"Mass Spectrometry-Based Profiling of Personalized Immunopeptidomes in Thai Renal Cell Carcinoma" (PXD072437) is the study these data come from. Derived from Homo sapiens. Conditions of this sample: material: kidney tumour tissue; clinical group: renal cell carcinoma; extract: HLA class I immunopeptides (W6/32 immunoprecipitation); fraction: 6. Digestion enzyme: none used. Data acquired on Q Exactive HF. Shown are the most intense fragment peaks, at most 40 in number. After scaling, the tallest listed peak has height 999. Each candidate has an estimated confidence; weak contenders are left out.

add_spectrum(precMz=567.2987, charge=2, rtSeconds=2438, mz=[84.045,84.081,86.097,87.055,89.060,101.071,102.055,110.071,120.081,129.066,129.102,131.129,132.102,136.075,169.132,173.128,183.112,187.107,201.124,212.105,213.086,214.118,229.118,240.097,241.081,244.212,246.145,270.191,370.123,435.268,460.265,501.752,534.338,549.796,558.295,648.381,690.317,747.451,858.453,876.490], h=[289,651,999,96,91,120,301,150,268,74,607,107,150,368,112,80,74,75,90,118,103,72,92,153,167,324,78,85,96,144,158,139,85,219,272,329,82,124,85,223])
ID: QEEVNVFRL
Est. probability: 0.99
Formula: C50H80N14O16
Theoretical neutral mass: 1132.5877 Da
Backbone bonds with an ion: 6 of 8
Protein's organism: Homo sapiens
Neutral mass: 1132.583 Da
Order not fixed by the main ion series: Q1-E2, F7-R8
What each peak is: imm(L/I) (86.097); y5 (648.381); imm(E) (102.055); imm(E-18) (84.045); precursor-18^2 (558.295); imm(F) (120.081); y7 (876.490); b2-17 (241.081); b2-18 (240.097); y1 (132.102); y3 (435.268); b8^2 (501.752); y6 (747.451); a1 (101.071); b3-17 (370.123); imm(N) (87.055); int EV (229.118); int EV-28 (201.124); y4 (534.338); y2-18 (270.191); int VN (214.118)